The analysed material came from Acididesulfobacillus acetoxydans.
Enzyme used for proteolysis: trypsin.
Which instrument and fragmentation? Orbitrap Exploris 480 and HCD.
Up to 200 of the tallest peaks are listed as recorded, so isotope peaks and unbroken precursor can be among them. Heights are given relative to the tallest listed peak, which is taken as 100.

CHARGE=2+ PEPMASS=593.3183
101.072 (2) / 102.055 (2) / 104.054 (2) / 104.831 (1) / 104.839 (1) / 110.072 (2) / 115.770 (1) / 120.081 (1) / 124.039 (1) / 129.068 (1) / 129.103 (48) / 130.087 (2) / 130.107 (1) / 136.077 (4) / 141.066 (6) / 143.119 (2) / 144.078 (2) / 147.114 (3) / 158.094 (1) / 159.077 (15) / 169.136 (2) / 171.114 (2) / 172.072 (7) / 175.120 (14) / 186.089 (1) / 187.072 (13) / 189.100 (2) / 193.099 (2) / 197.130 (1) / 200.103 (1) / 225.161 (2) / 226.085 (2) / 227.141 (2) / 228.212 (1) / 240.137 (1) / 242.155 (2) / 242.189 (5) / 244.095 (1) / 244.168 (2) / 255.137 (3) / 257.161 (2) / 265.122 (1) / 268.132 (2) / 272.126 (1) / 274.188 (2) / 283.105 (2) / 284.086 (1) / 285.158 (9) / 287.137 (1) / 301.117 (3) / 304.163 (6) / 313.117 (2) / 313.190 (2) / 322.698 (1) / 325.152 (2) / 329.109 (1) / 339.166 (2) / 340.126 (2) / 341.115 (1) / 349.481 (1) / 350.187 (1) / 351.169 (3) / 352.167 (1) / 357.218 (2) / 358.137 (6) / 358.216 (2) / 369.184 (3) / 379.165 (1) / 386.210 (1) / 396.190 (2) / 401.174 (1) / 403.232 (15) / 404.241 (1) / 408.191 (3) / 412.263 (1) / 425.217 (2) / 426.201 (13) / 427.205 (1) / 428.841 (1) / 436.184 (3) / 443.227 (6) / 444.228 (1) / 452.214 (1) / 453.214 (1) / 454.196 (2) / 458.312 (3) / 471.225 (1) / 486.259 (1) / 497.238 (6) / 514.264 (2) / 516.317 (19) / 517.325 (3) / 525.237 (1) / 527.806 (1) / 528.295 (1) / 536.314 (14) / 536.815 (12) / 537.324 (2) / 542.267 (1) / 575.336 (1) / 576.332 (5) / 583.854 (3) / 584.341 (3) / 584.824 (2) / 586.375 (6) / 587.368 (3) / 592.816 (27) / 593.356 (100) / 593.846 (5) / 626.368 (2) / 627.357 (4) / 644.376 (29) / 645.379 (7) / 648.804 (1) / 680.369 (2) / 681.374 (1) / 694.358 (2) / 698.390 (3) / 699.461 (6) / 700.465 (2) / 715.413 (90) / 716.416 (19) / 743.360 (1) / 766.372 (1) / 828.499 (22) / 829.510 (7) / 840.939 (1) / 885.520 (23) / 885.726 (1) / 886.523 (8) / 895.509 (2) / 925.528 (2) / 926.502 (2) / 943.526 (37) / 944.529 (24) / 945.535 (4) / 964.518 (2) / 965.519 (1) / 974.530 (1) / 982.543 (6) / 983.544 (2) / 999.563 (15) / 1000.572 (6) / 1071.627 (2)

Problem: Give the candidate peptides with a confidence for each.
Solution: GENGLAQIVER [99%]

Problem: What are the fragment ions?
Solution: 715.413 [y(6)] | 644.376 [y(5)] | 885.520 [y(8)] | 828.499 [y(7)] | 516.317 [y(4)] | 716.416 [y(6) isotope] | 159.077 [a(2)] | 999.563 [y(9)] | 403.232 [y(3)] | 175.120 [y(1)] | 187.072 [b(2)] | 285.158 [int(NGL)] | 886.523 [y(8) isotope] | 172.072 [int(NG)] | 829.510 [y(7) isotope] | 645.379 [y(5) isotope] | 1000.572 [y(9) isotope] | 304.163 [y(2)] | 358.137 [b(4)] | 443.227 [a(5)] | 982.543 [y(9)-NH3] | 698.390 [y(6)-NH3] | 517.325 [y(4) isotope] | 301.117 [b(3)] | 313.190 [int(LAQ)] | 226.085 [int(EN-H2O)] | 102.055 [imm(E)] | 454.196 [b(5)-NH3] | 283.105 [b(3)-H2O] | 144.078 [int(NG-CO)] | 340.126 [b(4)-H2O] | 626.368 [y(5)-H2O] | 983.544 [y(9)-NH3 isotope] | 143.119 [int(GL-CO)] | 101.072 [imm(Q)] | 171.114 [int(GL)] | 471.225 [b(5)] | 444.228 [a(5) isotope] | 244.095 [int(EN)] | 525.237 [b(6)-NH3] | 284.086 [b(3)-NH3] | 200.103 [int(AQ)] | 766.372 [b(8)-NH3] | 287.137 [y(2)-NH3] | 386.210 [y(3)-NH3] | 158.094 [y(1)-NH3]
Probably co-isolated: LKDELQALVR, 2+, precursor 592.86. Ions: 242.189 [b(2)] | 274.188 [y(2)] | 357.218 [b(3)] | 458.312 [y(4)] | 486.259 [b(4)] | 943.526 [y(8)] | 1071.627 [y(9)]